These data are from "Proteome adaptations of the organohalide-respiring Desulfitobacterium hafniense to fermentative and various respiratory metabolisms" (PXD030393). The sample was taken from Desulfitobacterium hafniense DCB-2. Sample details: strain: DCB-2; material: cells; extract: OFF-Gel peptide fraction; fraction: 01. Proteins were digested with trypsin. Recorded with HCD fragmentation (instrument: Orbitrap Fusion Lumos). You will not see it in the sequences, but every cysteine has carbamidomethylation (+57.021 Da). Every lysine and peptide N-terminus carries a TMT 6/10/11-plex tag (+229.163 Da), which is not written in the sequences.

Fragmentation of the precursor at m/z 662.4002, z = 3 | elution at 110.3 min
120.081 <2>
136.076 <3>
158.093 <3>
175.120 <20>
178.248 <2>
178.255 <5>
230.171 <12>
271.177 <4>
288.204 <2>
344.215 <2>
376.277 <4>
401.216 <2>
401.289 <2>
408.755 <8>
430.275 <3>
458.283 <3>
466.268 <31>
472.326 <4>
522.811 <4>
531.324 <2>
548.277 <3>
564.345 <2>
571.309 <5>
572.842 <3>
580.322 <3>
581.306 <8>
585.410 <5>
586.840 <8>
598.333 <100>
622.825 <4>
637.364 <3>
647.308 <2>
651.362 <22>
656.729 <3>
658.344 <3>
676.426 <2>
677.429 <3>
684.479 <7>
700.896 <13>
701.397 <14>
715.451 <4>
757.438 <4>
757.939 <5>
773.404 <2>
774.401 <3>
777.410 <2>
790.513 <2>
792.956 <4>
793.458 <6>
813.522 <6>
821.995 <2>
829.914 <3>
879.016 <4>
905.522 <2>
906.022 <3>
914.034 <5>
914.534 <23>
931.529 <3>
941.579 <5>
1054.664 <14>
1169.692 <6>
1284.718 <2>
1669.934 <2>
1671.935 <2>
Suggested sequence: NKDDLQEVIALLR
Chance of being right: 99%
Not ruled out: none
Modifications: only the fixed ones | Source protein: Nucleotide-binding protein Dhaf_3127 (Dhaf_3127, B8G089) | Order not shown by the fragments: none
Peak labels: [(158.09, "y1-NH3"), (175.12, "y1"), (230.17, "tag ion"), (271.18, "y2-NH3"), (288.20, "y2"), (344.22, "b1"), (401.29, "y3"), (408.76, "b3^2"), (466.27, "b4^2"), (472.33, "y4"), (522.81, "b5^2"), (585.41, "y5"), (586.84, "b6^2"), (651.36, "b7^2"), (656.73, "parent-NH3^3"), (684.48, "y6"), (700.90, "b8^2"), (701.40, "b8^2 M+1"), (757.44, "b9^2"), (757.94, "b9^2 M+1"), (792.96, "b10^2"), (793.46, "b10^2 M+1"), (813.52, "y7"), (931.53, "b4"), (941.58, "y8"), (1054.66, "y9"), (1169.69, "y10"), (1284.72, "y11")]